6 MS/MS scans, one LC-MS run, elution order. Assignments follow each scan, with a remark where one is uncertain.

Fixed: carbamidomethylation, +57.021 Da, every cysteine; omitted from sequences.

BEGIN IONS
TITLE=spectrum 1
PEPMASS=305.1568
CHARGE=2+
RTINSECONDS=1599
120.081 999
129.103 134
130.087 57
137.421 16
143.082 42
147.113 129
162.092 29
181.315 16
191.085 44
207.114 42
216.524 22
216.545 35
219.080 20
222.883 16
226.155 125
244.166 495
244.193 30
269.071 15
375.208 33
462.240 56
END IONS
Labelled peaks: none
Proposed peptides: not identified

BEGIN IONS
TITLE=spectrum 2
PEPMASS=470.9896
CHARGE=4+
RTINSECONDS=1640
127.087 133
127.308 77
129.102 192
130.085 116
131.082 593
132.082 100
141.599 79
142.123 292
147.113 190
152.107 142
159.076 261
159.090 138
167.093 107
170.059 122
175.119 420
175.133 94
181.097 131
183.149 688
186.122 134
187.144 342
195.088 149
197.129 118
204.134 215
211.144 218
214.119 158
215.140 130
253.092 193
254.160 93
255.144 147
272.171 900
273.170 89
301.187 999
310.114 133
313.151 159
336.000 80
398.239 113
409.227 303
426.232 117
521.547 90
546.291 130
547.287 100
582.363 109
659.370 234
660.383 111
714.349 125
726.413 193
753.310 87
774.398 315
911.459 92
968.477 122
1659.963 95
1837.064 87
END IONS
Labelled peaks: none
Proposed peptides: no peptide assigned

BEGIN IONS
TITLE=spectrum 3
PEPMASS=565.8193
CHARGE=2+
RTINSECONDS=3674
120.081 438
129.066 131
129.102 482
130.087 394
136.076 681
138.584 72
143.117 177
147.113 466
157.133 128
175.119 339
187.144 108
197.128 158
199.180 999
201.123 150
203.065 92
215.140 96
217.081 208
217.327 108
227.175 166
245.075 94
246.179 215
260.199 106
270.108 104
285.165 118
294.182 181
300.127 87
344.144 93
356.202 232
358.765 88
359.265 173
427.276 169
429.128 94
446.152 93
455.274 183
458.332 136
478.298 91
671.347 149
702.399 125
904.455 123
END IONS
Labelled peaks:
147.11  y1 +K
246.18  y2 +V
359.27  y3 +L
458.33  y4 +V
245.08  b2 +ED
129.10  y1-H2O
130.09  y1-NH3
217.08  a2
344.14  internal DDI
Proposed peptides:
1. EDDITVVLVK (90%)
Mods: none; Backbone bonds with an ion: 5 of 9; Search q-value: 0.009; Stretches of unproven order: E1-D2, D3-V6

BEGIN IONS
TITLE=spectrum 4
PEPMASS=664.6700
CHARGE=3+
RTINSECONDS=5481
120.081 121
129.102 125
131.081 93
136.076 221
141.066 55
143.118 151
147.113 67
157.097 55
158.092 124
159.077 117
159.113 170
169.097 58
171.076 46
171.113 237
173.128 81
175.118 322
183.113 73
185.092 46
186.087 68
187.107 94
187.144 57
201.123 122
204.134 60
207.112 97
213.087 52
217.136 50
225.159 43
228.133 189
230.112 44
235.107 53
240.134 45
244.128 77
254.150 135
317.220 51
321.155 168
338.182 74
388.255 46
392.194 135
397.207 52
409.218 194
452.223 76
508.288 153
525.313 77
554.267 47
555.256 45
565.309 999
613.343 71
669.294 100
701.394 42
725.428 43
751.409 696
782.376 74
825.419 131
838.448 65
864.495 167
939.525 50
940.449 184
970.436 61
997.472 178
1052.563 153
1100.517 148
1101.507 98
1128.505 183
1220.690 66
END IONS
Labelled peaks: none
Proposed peptides: none found

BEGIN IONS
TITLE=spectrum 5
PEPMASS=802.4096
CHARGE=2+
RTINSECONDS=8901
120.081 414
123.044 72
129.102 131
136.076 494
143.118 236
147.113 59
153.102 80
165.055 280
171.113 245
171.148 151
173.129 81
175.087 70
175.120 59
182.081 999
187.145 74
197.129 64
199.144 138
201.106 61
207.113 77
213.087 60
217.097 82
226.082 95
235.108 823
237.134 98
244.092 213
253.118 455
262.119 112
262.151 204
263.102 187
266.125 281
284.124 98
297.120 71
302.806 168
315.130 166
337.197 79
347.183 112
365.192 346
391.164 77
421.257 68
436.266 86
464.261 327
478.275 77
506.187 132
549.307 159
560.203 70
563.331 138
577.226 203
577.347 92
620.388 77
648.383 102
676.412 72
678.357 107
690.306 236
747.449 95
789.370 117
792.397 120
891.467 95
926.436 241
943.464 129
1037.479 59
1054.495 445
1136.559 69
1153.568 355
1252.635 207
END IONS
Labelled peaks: none
Proposed peptides: no peptide assigned

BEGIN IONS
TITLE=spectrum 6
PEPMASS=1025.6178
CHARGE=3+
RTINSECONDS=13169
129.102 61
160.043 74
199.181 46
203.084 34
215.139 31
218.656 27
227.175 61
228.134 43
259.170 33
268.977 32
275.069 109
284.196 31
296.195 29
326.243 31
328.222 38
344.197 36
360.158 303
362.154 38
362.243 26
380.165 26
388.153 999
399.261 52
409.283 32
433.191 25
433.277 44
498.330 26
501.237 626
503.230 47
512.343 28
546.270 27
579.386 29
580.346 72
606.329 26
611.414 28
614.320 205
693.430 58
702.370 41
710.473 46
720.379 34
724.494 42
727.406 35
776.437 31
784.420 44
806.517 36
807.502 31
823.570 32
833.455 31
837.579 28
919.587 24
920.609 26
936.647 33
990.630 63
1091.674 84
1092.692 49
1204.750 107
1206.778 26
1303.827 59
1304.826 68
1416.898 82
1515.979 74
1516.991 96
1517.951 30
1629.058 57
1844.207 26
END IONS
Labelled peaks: none
Proposed peptides: no reliable match

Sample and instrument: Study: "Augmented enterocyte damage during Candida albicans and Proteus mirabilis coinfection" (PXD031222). Organisms in this study: Candida albicans and Proteus mirabilis HI4320. Sample details: strain: HI4320; medium: KBM cell culture medium; treatment: none (unconditioned medium); time: 5 h. The protease used was trypsin. The instrument was Q Exactive HF.